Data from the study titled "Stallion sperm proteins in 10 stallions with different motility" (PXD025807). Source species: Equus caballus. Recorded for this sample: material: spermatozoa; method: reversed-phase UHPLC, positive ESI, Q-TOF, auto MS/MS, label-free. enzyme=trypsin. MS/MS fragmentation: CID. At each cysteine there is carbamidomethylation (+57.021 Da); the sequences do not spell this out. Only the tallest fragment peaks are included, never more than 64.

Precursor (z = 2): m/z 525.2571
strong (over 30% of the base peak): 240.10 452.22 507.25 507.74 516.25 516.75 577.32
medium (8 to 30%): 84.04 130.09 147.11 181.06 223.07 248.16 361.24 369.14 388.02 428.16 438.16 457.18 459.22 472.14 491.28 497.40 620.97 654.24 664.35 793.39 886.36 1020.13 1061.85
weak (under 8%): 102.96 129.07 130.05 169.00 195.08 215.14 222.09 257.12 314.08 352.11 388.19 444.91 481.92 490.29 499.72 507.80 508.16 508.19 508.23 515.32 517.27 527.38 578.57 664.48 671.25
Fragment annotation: 147.11 (y1); 248.16 (y2); 361.24 (y3); 490.29 (y4); 577.32 (y5); 664.35 (y6); 793.39 (y7); 257.12 (b2); 130.09 (y1-NH3); 388.19 (y7-H2O^2+); 452.22 (y8-H2O^2+); 240.10 (b2-NH3); 369.14 (b3-NH3); 671.25 (b6-H2O); 886.36 (b8-NH3); 516.25 (prec-H2O^2+); 516.75 (prec-NH3^2+); 84.04 (imm E-H2O)
Best hit: QQESSELTK
Est. probability: 0.99
Other possibilities: none
PTMs: none
Calculated monoisotopic mass: 1048.5037 Da
Intensity explained: 59%
Cleavages seen: 7 of 8
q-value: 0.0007
Measured neutral mass: 1048.500 Da
Order not fixed by the main ion series: none